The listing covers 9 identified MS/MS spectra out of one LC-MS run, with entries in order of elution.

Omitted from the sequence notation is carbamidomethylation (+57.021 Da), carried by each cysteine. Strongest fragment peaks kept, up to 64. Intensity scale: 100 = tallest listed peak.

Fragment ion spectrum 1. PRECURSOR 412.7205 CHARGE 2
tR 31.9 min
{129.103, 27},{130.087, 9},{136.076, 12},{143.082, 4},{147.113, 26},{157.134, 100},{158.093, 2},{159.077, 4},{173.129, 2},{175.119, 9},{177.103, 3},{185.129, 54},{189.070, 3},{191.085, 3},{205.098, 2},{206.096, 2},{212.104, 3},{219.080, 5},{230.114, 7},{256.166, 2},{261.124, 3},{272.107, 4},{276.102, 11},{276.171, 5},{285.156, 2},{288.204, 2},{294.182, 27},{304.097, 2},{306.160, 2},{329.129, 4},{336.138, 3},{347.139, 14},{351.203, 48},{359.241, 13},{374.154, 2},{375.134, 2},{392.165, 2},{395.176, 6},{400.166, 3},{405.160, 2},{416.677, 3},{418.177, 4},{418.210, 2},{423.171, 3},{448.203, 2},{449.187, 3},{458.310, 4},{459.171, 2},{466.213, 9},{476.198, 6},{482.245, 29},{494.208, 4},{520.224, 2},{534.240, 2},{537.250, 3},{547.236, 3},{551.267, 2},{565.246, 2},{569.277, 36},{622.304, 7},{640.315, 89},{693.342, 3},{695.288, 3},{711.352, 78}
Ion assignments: {"y1 +K": 147.113, "y2 +F": 294.182, "y3 +G": 351.203, "y4 +M": 482.245, "y5 +S": 569.277, "y6 +A": 640.315, "y7 +A": 711.352, "b2 +LA": 185.129, "b3 +A": 256.166, "y1-18": 129.103, "y1-17": 130.087, "y2-18": 276.171, "y5-18": 551.267, "y6-18": 622.304, "y7-18": 693.342, "a2": 157.134, "int(AA)": 143.082, "int(AS)": 159.077, "int(GF-28)": 177.103, "int(MG)": 189.070, "int(SM-28)": 191.085, "int(GF)": 205.098, "int(AAS-18)": 212.104, "int(SM)": 219.080, "int(AAS)": 230.114, "int(SMG)": 276.102, "int(MGF)": 336.138, "int(ASMG)": 347.139, "int(SMGF)": 423.171}
Best candidate: LAASMGFK (confidence 99%)
Modifications: none | Formula: C37H61N9O10S | Observed mass: 823.426 Da | Residues the ladder does not order: none

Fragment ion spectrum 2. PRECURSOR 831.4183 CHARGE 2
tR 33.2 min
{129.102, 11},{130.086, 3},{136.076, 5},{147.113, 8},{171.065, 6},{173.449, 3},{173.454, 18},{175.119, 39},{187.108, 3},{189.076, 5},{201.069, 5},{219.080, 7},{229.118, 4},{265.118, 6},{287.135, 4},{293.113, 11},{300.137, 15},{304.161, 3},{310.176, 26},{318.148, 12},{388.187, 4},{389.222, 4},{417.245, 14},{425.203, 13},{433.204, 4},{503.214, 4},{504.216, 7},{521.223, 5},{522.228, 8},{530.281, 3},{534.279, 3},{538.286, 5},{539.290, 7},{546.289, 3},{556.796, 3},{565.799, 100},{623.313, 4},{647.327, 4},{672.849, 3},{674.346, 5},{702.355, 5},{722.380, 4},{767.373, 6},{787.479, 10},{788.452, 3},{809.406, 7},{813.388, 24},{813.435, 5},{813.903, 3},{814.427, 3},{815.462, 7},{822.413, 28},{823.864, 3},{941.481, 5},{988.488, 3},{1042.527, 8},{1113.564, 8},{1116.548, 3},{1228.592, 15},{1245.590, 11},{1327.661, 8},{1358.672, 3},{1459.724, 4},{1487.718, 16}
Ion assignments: {"y1 +R": 175.119, "y2 +E": 304.161, "y3 +I": 417.245, "y4 +E": 546.289, "y5 +Q": 674.346, "y8^2 +TQR": 530.281, "y9^2 +A": 565.799, "y10^2 +D": 623.313, "y11^2 +V": 672.849, "y12^2 +V": 722.380, "b2 +MS": 219.080, "b3 +V": 318.148, "b9": 988.488, "b10 +Q": 1116.548, "b11 +E": 1245.590, "b12 +I": 1358.672, "b13 +E": 1487.718, "y2-17": 287.135, "y7-17": 941.481, "y8-17": 1042.527, "y9-17": 1113.564, "y9-18^2": 556.796, "y10-17": 1228.592, "y11-17": 1327.661, "b2-18": 201.069, "b3-18": 300.137, "a13": 1459.724, "precursor-18^2": 822.413, "int(SV)": 187.108}
Best candidate: MSVVDATQRQEIER (confidence 99%)
Modifications: none | Formula: C67H116N22O25S | Observed mass: 1660.822 Da | Residues the ladder does not order: M1-S2, T7-R9

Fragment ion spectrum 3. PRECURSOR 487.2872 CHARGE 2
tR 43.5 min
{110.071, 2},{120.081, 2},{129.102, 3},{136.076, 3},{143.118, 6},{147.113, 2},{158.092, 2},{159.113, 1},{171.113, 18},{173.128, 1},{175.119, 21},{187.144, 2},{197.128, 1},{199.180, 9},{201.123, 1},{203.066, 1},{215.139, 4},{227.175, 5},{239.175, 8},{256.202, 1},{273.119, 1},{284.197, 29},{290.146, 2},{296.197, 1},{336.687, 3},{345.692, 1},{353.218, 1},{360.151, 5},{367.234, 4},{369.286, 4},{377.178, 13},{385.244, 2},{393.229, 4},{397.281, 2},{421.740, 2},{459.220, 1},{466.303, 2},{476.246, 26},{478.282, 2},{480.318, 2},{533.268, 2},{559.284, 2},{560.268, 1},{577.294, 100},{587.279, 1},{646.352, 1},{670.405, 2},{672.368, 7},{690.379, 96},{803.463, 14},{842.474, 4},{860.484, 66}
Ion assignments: {"y1 +R": 175.119, "y2 +D": 290.146, "y3 +S": 377.178, "y4 +V": 476.246, "y5 +T": 577.294, "y6 +L": 690.379, "y6^2": 345.692, "y7 +I": 803.463, "y8 +G": 860.484, "b2 +IG": 171.113, "b3 +I": 284.197, "b4 +L": 397.281, "y1-17": 158.092, "y2-17": 273.119, "y3-17": 360.151, "y4-17": 459.220, "y5-18": 559.284, "y5-17": 560.268, "y6-18": 672.368, "y6-18^2": 336.687, "y7-18^2": 393.229, "y8-18": 842.474, "y8-18^2": 421.740, "b5-18": 480.318, "a2": 143.118, "a3": 256.202, "a4": 369.286, "precursor-18^2": 478.282, "int(TV-28)": 173.128, "int(LT-28)": 187.144, "int(LT-18)": 197.128, "int(IL-28)": 199.180, "int(TV)": 201.123, "int(SD)": 203.066, "int(LT)": 215.139, "int(IL)": 227.175, "int(GILT)": 385.244}
Best candidate: IGILTVSDR (confidence 99%)
Modifications: none | Formula: C42H76N12O14 | Observed mass: 972.560 Da | Residues the ladder does not order: none

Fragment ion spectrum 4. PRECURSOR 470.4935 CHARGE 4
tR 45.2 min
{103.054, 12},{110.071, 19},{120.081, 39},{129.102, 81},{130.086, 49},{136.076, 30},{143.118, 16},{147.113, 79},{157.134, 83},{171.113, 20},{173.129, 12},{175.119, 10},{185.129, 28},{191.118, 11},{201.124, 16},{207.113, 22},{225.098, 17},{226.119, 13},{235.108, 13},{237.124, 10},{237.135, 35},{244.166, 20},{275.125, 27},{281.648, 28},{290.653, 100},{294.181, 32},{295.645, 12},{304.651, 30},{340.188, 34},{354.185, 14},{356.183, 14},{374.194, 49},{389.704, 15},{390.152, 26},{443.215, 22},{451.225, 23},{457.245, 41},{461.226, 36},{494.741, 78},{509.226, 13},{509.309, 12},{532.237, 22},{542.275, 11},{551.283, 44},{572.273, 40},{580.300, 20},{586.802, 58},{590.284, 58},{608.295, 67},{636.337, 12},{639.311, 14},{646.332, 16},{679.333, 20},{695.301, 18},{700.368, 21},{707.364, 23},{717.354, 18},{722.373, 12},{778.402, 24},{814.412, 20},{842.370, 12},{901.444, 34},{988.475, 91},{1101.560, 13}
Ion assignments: {"y1 +K": 147.113, "y2 +F": 294.181, "y3 +Y": 457.245, "y4 +D": 572.273, "y5 +K": 700.368, "y6 +N": 814.412, "y7 +S": 901.444, "y7^2": 451.225, "y8 +S": 988.475, "y8^2": 494.741, "y9 +L": 1101.560, "y9^2": 551.283, "y10^2 +A": 586.802, "y11^2 +V": 636.337, "b2 +VH": 237.135, "b3 +H": 374.194, "b4 +S": 461.226, "b5 +F": 608.295, "b5^2": 304.651, "b6 +V": 707.364, "b6^2": 354.185, "b7 +A": 778.402, "b7^2": 389.704, "y1-18": 129.102, "y1-17": 130.086, "y9-18^2": 542.275, "b3-18": 356.183, "b4-18": 443.215, "b5-18": 590.284, "b5-18^2": 295.645, "a5": 580.300, "int(VA-28)": 143.118, "int(AL-28)": 157.134, "int(VA)": 171.113, "int(LS-28)": 173.129, "int(AL)": 185.129, "int(LS)": 201.124, "int(SF-28)": 207.113, "int(HS)": 225.098, "int(SF)": 235.108, "int(HH)": 275.125, "int(HHSF)": 509.226, "H immonium": 110.071, "F immonium": 120.081, "Y immonium": 136.076}
Best candidate: VHHSFVALSSNKDYFK (confidence 98%)
Modifications: none | Formula: C87H127N23O24 | Observed mass: 1877.945 Da | Residues the ladder does not order: V1-H2

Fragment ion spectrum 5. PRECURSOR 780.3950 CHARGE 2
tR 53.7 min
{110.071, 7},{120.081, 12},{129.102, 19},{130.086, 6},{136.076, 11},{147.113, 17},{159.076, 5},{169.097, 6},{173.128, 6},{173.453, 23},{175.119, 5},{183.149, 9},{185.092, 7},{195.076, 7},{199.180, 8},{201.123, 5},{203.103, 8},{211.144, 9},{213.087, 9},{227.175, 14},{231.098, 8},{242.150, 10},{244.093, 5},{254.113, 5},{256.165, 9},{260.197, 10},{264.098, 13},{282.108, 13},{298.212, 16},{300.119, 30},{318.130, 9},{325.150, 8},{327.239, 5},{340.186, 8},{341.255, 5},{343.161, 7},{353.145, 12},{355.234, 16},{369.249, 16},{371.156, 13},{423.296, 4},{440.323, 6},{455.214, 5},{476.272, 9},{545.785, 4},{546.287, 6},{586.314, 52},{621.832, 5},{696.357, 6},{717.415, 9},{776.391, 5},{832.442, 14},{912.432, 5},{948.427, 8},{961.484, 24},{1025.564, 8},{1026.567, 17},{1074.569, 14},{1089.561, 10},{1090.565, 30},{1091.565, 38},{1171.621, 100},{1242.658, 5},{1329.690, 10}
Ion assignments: {"y1 +K": 147.113, "y2 +L": 260.197, "y4 +SE": 476.272, "y6 +QL": 717.415, "y7 +D": 832.442, "y8 +E": 961.484, "y9 +L": 1074.569, "y10 +P": 1171.621, "y10^2": 586.314, "y11 +A": 1242.658, "y11^2": 621.832, "y12 +S": 1329.690, "b2 +ET": 231.098, "b3 +S": 318.130, "y1-18": 129.102, "y1-17": 130.086, "b2-18": 213.087, "b3-18": 300.119, "b4-18": 371.156, "a2": 203.103, "int(SA)": 159.076, "int(AP)": 169.097, "int(LS-28)": 173.128, "int(PL-28)": 183.149, "int(LS)": 201.123, "int(PL)": 211.144, "int(QL)": 242.150, "int(DQ)": 244.093, "int(PLE)": 340.186, "int(PLED)": 455.214, "int(PLEDQL)": 696.357}
Best candidate: ETSAPLEDQLSELK (confidence 99%)
Modifications: none | Formula: C66H110N16O27 | Observed mass: 1558.775 Da | Residues the ladder does not order: E1-T2, Q9-L10, S11-E12

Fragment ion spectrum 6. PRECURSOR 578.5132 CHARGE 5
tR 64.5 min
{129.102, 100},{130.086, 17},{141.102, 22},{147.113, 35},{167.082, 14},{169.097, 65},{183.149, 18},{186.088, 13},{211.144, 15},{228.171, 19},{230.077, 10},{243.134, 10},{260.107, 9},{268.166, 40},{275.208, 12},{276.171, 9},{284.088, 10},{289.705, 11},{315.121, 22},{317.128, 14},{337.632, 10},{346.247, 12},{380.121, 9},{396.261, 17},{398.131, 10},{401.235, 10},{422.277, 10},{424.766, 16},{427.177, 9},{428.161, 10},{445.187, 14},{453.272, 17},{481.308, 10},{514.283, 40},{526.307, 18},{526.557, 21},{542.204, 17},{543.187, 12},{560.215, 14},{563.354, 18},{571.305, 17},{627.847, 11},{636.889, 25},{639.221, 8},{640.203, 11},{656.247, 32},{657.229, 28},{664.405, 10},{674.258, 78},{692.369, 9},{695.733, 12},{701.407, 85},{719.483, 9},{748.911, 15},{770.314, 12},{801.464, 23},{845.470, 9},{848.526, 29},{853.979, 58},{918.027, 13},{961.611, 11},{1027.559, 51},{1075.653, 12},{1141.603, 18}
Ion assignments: {"y1 +K": 147.113, "y2 +K": 275.208, "y3 +F": 422.277, "y5 +EI": 664.405, "y6 +H": 801.464, "y6^2": 401.235, "y8 +PE": 1027.559, "y8^2": 514.283, "y9 +N": 1141.603, "y9^2": 571.305, "y10^2 +I": 627.847, "y11^2 +E": 692.369, "y12^2 +L": 748.911, "y14^2 +PI": 853.979, "y15^2 +K": 918.027, "y18^3 +PAV": 701.407, "b2 +QM": 260.107, "b3 +G": 317.128, "b4 +Q": 445.187, "b5 +D": 560.215, "b6 +N": 674.258, "y1-18": 129.102, "y1-17": 130.086, "y14-17^2": 845.470, "b4-18": 427.177, "b4-17": 428.161, "b5-18": 542.204, "b5-17": 543.187, "b6-18": 656.247, "b6-17": 657.229, "b7-17": 770.314, "int(PA-28)": 141.102, "int(PA)": 169.097, "int(LP-28)": 183.149, "int(GQ)": 186.088, "int(LP)": 211.144, "int(VK)": 228.171, "int(DN)": 230.077, "int(LE)": 243.134, "int(PAV)": 268.166, "int(FK)": 276.171, "int(PAVK)": 396.261, "int(PILE)": 453.272}
Best candidate: QMGQDNLPAVKPILEINPEHEIFKK (confidence 99%)
Modifications: none | Formula: C130H210N34O38S | Observed mass: 2887.530 Da | Residues the ladder does not order: Q1-M2, P8-V10, P12-I13, P18-E19, E21-I22

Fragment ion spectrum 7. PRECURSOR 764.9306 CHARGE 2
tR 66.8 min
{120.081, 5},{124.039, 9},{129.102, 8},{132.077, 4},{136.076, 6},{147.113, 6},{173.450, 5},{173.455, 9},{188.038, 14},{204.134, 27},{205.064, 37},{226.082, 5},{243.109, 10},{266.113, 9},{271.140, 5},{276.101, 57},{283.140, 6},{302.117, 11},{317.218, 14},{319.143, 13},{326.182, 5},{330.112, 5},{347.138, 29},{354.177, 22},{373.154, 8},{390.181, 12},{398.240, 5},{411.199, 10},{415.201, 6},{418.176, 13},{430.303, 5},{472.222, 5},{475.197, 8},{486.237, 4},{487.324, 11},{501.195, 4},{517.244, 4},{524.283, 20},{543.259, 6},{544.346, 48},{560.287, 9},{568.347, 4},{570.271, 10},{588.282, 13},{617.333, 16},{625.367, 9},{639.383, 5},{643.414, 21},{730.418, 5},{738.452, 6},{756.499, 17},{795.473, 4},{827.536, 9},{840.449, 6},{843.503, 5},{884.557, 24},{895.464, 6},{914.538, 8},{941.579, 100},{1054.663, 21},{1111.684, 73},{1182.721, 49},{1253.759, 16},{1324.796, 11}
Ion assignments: {"y1 +K": 147.113, "y2 +G": 204.134, "y3 +I": 317.218, "y4 +L": 430.303, "y5 +G": 487.324, "y6 +G": 544.346, "y7 +V": 643.414, "y8 +L": 756.499, "y9 +A": 827.536, "y10 +G": 884.557, "y11 +G": 941.579, "y12 +L": 1054.663, "y13 +G": 1111.684, "y14 +A": 1182.721, "y15 +A": 1253.759, "y16 +A": 1324.796, "b2 +GM[Oxidation]": 205.064, "b3 +A": 276.101, "b4 +A": 347.138, "b5 +A": 418.176, "b6 +G": 475.197, "b7 +L": 588.282, "y1-18": 129.102, "b4-64": 283.140, "b5-64": 354.177, "b6-64": 411.199, "b7-64": 524.283, "b7-18": 570.271, "a4": 319.143, "a5": 390.181, "a7": 560.287, "int(AAAG)": 271.140}
Best candidate: GM[Oxidation]AAAGLGGALVGGLIGK (confidence 99%)
Modifications: oxidation on M2 | Formula: C66H117N19O20S | Observed mass: 1527.847 Da | Residues the ladder does not order: G1-M2

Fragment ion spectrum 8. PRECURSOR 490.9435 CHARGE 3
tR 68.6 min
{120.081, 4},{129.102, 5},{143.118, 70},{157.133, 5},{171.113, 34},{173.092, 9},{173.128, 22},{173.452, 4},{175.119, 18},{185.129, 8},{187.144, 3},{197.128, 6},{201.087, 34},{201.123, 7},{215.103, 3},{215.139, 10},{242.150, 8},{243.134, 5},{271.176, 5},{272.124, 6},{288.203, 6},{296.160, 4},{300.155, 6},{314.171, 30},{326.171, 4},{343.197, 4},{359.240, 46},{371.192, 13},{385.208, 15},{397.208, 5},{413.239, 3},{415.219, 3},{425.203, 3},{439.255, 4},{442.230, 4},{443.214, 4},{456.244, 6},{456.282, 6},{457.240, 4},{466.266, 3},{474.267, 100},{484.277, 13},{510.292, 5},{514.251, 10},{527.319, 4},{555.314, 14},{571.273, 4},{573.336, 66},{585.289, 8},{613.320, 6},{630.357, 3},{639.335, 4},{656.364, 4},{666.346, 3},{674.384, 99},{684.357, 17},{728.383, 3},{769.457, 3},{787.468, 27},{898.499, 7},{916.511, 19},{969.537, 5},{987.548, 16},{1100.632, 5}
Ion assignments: {"y1 +R": 175.119, "y2 +I": 288.203, "y3 +A": 359.240, "y4 +D": 474.267, "y5 +V": 573.336, "y6 +T": 674.384, "y7 +I": 787.468, "y8 +E": 916.511, "y9 +A": 987.548, "y10 +L": 1100.632, "b2 +AV": 171.113, "b3 +A": 242.150, "b4 +E": 371.192, "b5 +L": 484.277, "b6 +A": 555.314, "b7 +E": 684.357, "y2-17": 271.176, "y4-17": 457.240, "y7-18": 769.457, "y9-18": 969.537, "b5-18": 466.266, "b7-18": 666.346, "a2": 143.118, "a4": 343.197, "a5": 456.282, "a6": 527.319, "a7": 656.364, "int(LA-28)": 157.133, "int(AE-28)": 173.092, "int(TV-28)": 173.128, "int(LA)": 185.129, "int(IT-28)": 187.144, "int(IT-18)": 197.128, "int(AE)": 201.087, "int(TV)": 201.123, "int(VD)": 215.103, "int(IT)": 215.139, "int(EL)": 243.134, "int(AEL-18)": 296.160, "int(VAE)": 300.155, "int(AEL)": 314.171, "int(AELA)": 385.208, "int(VAEL)": 413.239, "int(AEIT)": 415.219, "int(ELAE)": 443.214}
Best candidate: AVAELAEITVDAIR (confidence 99%)
Modifications: none | Formula: C64H111N17O22 | Observed mass: 1469.809 Da | Residues the ladder does not order: A1-V2

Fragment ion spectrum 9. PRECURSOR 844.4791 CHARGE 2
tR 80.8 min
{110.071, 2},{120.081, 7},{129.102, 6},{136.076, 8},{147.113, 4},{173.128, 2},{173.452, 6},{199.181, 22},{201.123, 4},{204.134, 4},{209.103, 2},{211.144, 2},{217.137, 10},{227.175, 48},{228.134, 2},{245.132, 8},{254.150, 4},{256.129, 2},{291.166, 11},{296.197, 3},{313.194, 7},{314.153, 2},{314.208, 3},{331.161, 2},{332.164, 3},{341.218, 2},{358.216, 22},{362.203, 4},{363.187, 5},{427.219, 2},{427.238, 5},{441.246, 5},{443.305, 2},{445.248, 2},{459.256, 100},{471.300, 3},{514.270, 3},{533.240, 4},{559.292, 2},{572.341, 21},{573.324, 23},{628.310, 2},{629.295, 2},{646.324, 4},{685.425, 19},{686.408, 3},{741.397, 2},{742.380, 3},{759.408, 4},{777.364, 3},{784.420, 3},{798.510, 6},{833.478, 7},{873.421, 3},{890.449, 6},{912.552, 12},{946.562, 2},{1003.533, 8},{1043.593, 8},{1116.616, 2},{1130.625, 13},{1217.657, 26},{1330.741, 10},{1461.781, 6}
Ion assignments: {"y1 +K": 147.113, "y2 +G": 204.134, "y3 +S": 291.166, "y4 +A": 362.203, "y5 +P": 459.256, "y6 +L": 572.341, "y7 +L": 685.425, "y8 +I": 798.510, "y9 +N": 912.552, "y10 +M": 1043.593, "y11 +S": 1130.625, "y12 +S": 1217.657, "y13 +L": 1330.741, "y14 +M": 1461.781, "b2 +IL": 227.175, "b3 +M": 358.216, "b4 +L": 471.300, "b8": 890.449, "b9 +I": 1003.533, "b10 +L": 1116.616, "y1-18": 129.102, "y5-18": 441.246, "b8-17": 873.421, "a2": 199.181, "a4": 443.305, "int(LS-28)": 173.128, "int(LS)": 201.123, "int(LP)": 211.144, "int(LM-28)": 217.137, "int(NI)": 228.134, "int(LM)": 245.132, "int(PAS)": 256.129, "int(MLS-18)": 314.153, "int(MLS)": 332.164, "int(NIL)": 341.218, "int(LMLS)": 445.248}
Best candidate: ILMLSSMNILLPASGK (confidence 99%)
Modifications: none | Formula: C75H134N18O21S2 | Observed mass: 1686.944 Da | Residues the ladder does not order: none

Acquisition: Species listed for the study: Sulfurospirillum multivorans and Sulfurospirillum cavolei NBRC 109482. Proteomics of Sulfurospirillum multivorans and Sulfurospirillum cavolei to study fermentative hydrogen production. Cells were grown on pyruvate alone (fermentation) or pyruvate with fumarate as electron acceptor (respiration), and their proteomes were compared to identify the hydrogenase and enzymes involved in fermentation. Recorded for this sample: material: cells; extract: crude extract, short SDS gel cleanup. Digestion enzyme: trypsin. Which instrument and fragmentation? Orbitrap Fusion and HCD.